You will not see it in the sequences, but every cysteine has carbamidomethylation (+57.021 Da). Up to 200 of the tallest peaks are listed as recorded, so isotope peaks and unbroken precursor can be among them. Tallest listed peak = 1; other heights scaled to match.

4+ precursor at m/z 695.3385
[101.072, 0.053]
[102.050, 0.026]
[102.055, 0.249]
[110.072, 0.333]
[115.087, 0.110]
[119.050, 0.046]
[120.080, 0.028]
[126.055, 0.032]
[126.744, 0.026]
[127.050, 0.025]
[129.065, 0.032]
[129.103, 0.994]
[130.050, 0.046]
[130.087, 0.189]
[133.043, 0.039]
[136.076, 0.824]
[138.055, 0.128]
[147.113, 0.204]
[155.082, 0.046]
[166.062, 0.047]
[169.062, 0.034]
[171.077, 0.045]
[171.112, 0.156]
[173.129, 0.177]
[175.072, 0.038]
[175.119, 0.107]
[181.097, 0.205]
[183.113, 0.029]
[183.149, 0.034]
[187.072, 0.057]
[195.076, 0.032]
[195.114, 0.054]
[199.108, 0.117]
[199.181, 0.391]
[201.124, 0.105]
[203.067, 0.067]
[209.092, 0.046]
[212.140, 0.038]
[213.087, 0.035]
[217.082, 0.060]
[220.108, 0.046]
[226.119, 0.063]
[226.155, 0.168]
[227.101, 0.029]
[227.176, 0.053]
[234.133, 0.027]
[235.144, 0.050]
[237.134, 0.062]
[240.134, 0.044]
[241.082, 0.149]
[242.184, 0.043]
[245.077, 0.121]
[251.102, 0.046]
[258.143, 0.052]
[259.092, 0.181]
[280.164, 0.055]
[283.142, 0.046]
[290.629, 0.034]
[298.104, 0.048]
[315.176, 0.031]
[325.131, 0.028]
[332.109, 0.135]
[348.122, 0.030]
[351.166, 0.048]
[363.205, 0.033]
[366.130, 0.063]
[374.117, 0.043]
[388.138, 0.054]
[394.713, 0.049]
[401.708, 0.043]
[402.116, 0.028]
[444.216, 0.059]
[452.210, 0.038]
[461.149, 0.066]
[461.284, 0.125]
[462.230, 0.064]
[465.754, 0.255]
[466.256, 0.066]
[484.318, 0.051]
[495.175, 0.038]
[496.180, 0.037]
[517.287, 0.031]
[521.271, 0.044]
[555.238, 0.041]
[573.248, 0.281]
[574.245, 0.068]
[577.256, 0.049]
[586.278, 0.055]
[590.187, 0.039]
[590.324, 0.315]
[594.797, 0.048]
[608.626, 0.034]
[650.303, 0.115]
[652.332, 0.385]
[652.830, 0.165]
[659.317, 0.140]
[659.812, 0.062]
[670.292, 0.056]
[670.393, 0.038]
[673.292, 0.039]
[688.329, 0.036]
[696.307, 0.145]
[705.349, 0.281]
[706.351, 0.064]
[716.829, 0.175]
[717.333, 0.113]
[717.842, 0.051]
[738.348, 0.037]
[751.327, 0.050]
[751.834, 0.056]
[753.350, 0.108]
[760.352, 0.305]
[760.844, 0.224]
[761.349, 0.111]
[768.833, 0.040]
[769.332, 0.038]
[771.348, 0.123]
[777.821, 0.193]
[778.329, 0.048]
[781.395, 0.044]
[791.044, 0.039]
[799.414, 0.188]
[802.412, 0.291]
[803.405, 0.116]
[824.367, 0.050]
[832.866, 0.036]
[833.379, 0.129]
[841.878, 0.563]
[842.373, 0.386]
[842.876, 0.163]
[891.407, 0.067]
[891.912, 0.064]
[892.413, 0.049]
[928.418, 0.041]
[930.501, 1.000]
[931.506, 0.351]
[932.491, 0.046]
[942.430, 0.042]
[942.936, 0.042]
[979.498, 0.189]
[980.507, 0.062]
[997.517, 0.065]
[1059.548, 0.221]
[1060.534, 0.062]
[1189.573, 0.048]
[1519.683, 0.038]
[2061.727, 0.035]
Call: LLKEGEEPTVYSDEEEPKDESARK (prob. 99%)
Modified residues: none; Molecular formula: C118H188N30O47; Error: +0.2 ppm; Protein: Membrane-associated progesterone receptor component 1 (PGRMC1, O00264); Order not shown by the fragments: K3-E4, G5-E7, P8-T9, P17-K18, S21-R23
Fragment matches: 147.113: y1 | 461.284: y4 | 590.324: y5 | 705.349: y6 | 930.501: y8 | 465.754: y8++ | 1059.548: y9 | 594.797: y10++ | 659.317: y11++ | 716.829: y12++ | 1519.683: y13 | 760.352: y13++ | 841.878: y14++ | 891.407: y15++ | 227.176: b2 | 484.318: b4 | 799.414: b7 | 997.517: b9 | 129.103: y1-H2O | 130.087: y1-NH3 | 688.329: y6-NH3 | 521.271: y9-H2O++ | 586.278: y10-NH3++ | 650.303: y11-H2O++ | 751.834: y13-NH3++ | 832.866: y14-H2O++ | 833.379: y14-NH3++ | 781.395: b7-H2O | 979.498: b9-H2O | 199.181: a2 | 169.062: internal EG-H2O | 171.112: internal PT-CO | 173.129: internal TV-CO | 175.072: internal SD-CO | 181.097: internal PT-H2O | 183.113: internal TV-H2O | 187.072: internal EG | 199.108: internal PT | 201.124: internal TV | 203.067: internal SD | 209.092: internal EP-H2O | 217.082: internal ES | 226.155: internal PK | 227.101: internal EP | 240.134: internal KE-H2O | 241.082: internal EE-H2O | 242.184: internal LK | 245.077: internal DE | 251.102: internal YS | 258.143: internal KE | 259.092: internal EE | 315.176: internal SAR | 332.109: internal SDE | 348.122: internal YSD-H2O | 366.130: internal YSD | 374.117: internal DEE | 388.138: internal EEE | 461.149: internal SDEE | 495.175: internal YSDE | 102.055: imm(E) | 136.076: imm(Y) | 466.256: y8++ 13C | 659.812: y11++ 13C | 706.351: y6 13C | 717.333: y12++ 13C | 842.373: y14++ 13C | 842.876: y14++ 13C2 | 891.912: y15++ 13C | 892.413: y15++ 13C2 | 931.506: y8 13C | 980.507: b9-H2O 13C

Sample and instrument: organism=Homo sapiens. The sample: material: primary fibroblasts; treatment: untreated control; extract: cytoplasmic fraction; method: LC-MS/MS data-dependent, Q Exactive, label-free. Cleaved with trypsin. Ions fragmented via HCD.